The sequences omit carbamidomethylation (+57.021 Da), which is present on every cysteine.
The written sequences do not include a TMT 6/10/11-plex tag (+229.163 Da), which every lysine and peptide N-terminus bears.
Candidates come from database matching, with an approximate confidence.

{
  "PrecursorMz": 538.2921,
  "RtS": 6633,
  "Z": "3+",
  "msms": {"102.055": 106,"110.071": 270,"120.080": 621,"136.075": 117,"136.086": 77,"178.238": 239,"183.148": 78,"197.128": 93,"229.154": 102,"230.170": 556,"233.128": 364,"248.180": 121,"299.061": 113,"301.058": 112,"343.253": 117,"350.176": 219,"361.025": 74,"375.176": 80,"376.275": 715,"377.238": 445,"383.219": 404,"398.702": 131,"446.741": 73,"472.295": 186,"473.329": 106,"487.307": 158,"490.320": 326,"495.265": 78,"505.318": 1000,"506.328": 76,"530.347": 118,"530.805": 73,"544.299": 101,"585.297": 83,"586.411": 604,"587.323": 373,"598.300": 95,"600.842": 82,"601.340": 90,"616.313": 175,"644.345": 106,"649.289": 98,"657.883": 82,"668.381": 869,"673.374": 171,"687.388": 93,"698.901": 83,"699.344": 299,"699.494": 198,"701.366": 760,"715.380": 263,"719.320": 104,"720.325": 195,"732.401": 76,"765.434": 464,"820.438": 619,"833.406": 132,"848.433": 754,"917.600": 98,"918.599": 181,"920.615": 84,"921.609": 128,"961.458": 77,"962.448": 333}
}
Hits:
#1 LEN(deam)GGFPYEK, 0.99
Modified residues: deamidation on N3 | Formula: C69[13C]8H115N13[15N]2O22 | Calculated mass: 1611.8550 Da | Mass error: -0.3 ppm | Matched intensity: 53% | Bond coverage: 9 of 9 | Protein: Migration and invasion enhancer 1 (MIEN1, A0ABI7Z7D0) | Precursor neutral mass: 1611.854 Da | Stretches of unproven order: none
Fragment annotation:
- 505.318: y2
- 668.381: y3
- 701.366: b5
- 848.433: b6
- 376.275: y1
- 120.080: immonium F
- 820.438: a6
- 230.170: cleaved tag
- 765.434: y4
- 383.219: y4++
- 587.323: b3
- 472.295: b2
- 673.374: a5
- 487.307: y2-H2O
- 343.253: b1
- 136.075: immonium Y
- 102.055: immonium E
- 644.345: b4

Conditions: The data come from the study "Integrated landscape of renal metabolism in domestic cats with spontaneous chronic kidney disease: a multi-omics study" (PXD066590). The sample under study is from Felis catus. Sample details: material: kidney cortex. The protease used was trypsin. Acquisition was done on Orbitrap Fusion Lumos.